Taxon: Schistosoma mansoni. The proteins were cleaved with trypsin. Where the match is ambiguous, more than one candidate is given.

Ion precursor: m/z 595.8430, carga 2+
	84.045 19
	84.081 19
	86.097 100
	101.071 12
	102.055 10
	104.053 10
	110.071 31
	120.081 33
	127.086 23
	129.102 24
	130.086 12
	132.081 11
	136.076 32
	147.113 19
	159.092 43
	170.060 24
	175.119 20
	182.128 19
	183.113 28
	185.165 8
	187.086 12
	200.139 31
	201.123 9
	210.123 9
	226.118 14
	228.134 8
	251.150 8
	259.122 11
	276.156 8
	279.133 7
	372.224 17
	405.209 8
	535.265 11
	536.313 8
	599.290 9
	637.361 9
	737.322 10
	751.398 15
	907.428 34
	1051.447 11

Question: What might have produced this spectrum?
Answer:
1. QVLVNTFLEK (99%)

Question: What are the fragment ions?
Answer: y1+ (147.113); y2+ (276.156); y4+ (536.313); y5+ (637.361); y6+ (751.398); b2+ (228.134); y1-H2O+ (129.102); y1-NH3+ (130.086); b2-H2O+ (210.123); a1+ (101.071); a2+ (200.139); imm. E-H2O (84.045); imm. K-NH3 (84.081); imm. L/I (86.097); imm. E (102.055); imm. F (120.081)

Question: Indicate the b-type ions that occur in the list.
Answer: b2.